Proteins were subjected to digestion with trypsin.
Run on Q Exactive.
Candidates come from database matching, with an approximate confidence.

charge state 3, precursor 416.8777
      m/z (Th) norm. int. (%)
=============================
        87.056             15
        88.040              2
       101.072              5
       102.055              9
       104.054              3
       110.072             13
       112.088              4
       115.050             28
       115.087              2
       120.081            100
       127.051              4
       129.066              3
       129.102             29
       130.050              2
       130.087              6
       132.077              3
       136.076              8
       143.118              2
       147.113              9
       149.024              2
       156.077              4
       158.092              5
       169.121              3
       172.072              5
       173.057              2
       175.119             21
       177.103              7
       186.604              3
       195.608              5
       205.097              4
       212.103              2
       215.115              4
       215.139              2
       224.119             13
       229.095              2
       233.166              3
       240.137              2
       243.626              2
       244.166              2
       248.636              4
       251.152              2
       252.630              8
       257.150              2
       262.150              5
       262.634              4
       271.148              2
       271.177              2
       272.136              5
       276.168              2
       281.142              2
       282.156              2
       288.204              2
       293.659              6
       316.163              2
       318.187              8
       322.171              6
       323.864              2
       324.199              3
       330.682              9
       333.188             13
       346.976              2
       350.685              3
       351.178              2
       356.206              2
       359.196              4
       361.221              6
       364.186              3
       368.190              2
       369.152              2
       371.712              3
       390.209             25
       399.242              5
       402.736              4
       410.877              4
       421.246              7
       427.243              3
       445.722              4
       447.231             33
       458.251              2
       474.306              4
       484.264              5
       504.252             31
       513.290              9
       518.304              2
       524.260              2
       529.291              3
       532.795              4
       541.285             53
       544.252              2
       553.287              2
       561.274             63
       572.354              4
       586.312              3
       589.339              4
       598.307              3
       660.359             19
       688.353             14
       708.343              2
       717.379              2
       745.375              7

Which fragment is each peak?
87.06: imm. N, 102.06: imm. E, 129.10: y1-H2O, 130.09: y1-NH3, 147.11: y1, 195.61: y3++, 224.12: y4++, 281.14: y5++, 316.16: y2-NH3, 333.19: y2, 390.21: y3, 410.88: parent-H2O+++, 447.23: y4, 458.25: b4, 544.25: y5-NH3, 561.27: y5, 688.35: b6

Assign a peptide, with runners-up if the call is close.
VTKEETNGGWK
Chance of being right: 95%
Next best: none found

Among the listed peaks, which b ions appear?
b4 and b6.

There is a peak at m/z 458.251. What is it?
The ion at m/z 458.251 is b4, corresponding to the first 4 residues (VTKE), charge 1+.

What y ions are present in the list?
y1, y2, y3, y4 and y5.